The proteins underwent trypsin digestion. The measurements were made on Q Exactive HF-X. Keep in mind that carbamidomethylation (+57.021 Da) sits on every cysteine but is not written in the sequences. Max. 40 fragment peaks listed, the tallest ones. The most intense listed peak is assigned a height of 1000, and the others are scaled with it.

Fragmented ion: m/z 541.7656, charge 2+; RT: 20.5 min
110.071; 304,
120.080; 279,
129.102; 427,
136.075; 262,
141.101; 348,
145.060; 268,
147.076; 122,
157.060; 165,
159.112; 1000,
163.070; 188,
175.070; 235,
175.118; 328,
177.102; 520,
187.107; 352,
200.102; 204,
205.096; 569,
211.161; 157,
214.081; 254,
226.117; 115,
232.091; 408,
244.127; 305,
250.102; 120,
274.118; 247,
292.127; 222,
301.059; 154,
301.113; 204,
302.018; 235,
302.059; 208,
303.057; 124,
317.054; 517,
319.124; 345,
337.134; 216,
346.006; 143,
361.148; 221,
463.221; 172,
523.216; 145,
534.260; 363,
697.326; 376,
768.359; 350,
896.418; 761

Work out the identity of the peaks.
* 175.12 = y1
* 463.22 = y4
* 534.26 = y5
* 697.33 = y6
* 768.36 = y7
* 896.42 = y9
* 187.11 = b2
* 244.13 = b3
* 226.12 = b3-H2O
* 159.11 = a2
* 200.10 = int GAA
* 136.08 = imm(Y)

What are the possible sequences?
{"SVGAAYASSNR": "near certain, 99%"}

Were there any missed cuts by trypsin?
Zero.